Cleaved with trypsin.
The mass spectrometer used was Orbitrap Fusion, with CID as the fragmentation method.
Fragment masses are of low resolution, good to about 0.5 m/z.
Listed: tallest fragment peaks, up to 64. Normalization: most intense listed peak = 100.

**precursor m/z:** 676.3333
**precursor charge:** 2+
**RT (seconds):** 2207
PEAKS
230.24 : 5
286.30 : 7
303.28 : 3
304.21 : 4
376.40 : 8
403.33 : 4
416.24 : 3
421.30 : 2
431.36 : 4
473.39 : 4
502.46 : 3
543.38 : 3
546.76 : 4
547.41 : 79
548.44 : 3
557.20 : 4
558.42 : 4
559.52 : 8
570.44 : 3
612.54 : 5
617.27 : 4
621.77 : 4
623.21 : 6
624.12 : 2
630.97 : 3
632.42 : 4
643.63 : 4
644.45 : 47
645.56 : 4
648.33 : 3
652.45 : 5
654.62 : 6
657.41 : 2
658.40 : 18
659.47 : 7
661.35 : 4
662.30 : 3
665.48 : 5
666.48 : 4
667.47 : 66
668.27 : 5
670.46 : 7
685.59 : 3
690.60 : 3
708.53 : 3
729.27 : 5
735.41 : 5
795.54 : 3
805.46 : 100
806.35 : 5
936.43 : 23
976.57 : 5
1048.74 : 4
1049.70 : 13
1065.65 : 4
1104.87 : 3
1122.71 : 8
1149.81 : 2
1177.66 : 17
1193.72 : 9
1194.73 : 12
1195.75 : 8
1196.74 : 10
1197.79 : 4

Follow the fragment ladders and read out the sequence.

The precursor, m/z 676.3333 with charge state 2+, has neutral mass 1350.652 Da.

From a start of water plus a proton (19.018), the y ions read from the C-terminal end:
y2 303.28: +284.26 = a gap that fits F + H, or H + M(+15.99), or Q + R (order open)
y4 547.41: +244.13 = a gap that fits D + E, or F + P, or L/I + M, or M(+15.99) + P (order open)
y 1065.65: +518.24 = an unresolved gap
From the last y ion to the whole peptide (MH+): 286.01 = G with the terminal +229.16

b-ion ladder, read starting at the N-terminus, from a single proton (1.007):
b 431.36: +430.35 = a gap that fits N + S, after taking off the terminal +229.16 (order open)
b 559.52: +128.16 = Q
b 805.46: +245.94 = a gap that fits D + M, or F + V, or M(+15.99) + V (order open)
b 936.43: +130.97 = M
b 1049.70: +113.27 = L/I
b 1177.66: +127.96 = Q
From the last b ion up to MH+ less water: 155.99 = R

b 431.36 plus y 1065.65 differs from the neutral mass plus two protons by 144.34 = a gap that fits G + S (order open)

The steps fix (tmt)-G<144.34>Q<245.94>MLQR, where a mass stands for residues that they leave open. Leu and Ile weigh the same, so both are written L.

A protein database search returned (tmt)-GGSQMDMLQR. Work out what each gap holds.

144.34 = GS (calculated 144.053)
245.94 = MD (calculated 246.067)
Peptide mass: 1350.659 Da (calculated).

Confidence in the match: firm, 99%
Peak identities:
m/z 303.28: y2+
m/z 547.41: y4+
m/z 1065.65: y9+
m/z 431.36: b3+
m/z 559.52: b4+
m/z 805.46: b6+
m/z 936.43: b7+
m/z 1049.70: b8+
m/z 1177.66: b9+
m/z 286.30: y2-NH3+
m/z 644.45: y5-H2O+
m/z 403.33: a3+
m/z 667.47: parent-H2O++
m/z 548.44: y4+ M+1
m/z 645.56: y5-H2O+ M+1
m/z 806.35: b6+ M+1